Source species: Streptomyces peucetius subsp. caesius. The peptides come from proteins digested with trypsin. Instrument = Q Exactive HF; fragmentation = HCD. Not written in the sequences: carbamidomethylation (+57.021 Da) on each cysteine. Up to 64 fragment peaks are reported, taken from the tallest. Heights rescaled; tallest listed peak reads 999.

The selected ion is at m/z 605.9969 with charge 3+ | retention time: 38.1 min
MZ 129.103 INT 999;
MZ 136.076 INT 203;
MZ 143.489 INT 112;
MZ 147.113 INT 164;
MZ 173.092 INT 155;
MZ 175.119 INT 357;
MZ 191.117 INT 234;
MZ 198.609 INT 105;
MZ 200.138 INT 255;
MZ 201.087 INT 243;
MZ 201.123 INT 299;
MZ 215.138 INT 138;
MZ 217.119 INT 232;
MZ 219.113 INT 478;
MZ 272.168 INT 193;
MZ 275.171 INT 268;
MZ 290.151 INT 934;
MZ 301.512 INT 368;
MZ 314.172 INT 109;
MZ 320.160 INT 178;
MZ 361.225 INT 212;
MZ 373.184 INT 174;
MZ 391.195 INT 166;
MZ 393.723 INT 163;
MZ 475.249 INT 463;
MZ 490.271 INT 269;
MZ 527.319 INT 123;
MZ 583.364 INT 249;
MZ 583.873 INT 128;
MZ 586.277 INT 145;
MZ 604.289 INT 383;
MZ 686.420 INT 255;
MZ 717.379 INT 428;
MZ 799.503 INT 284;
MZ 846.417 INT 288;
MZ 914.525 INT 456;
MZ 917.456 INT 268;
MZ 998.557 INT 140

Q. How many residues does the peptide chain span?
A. Peptide length = 17 residues.

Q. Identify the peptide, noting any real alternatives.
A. AKKLETDLAELEAEGAK
Assignment confidence: 99%

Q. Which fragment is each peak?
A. 129.103 is y1-H2O, 475.249 is y5, 717.379 is y7, 604.289 is y6, 201.123 is y2-NH3, 846.417 is y8, 275.171 is y3, 917.456 is y9, 200.138 is b2, 147.113 is y1, 393.723 is b7++, 586.277 is y6-H2O, 314.172 is internal-LAE

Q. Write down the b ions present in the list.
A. b2 and b7.

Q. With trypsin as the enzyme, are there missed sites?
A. No cut occurred after K2 and K3, so the count is 2.

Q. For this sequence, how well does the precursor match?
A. Calculated m/z: 605.9948; error: +3.5 ppm.